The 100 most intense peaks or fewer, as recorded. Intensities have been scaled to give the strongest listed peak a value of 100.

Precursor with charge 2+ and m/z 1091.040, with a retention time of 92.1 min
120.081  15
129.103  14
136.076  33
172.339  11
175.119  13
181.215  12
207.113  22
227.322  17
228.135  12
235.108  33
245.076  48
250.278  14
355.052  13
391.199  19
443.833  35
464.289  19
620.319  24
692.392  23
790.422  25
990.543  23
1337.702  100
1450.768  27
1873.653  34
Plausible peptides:
  EDMLNQLAEFSLGIAC(cam)TIR	fairly high, 90%
Modifications: carbamidomethylation on C16
Chemical formula: C93H153N25O31S2
Theoretical neutral mass: 2180.0606 Da
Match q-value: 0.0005
Peak annotations: 120.081: imm(F), 175.119: y1, 207.113: int(FS-CO), 228.135: int(LN), 235.108: int(FS), 245.076: b2, 620.319: y5, 790.422: y7, 990.543: y9, 1337.702: y12, 1450.768: y13

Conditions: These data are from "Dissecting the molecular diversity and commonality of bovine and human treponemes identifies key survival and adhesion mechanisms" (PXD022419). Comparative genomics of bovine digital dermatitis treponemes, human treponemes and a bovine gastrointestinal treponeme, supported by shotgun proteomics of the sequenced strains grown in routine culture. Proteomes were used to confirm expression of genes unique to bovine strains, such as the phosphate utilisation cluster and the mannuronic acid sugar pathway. Experimental condition: material: cell pellet. Proteolysis was carried out with trypsin. Mass spectrometer used: Q Exactive.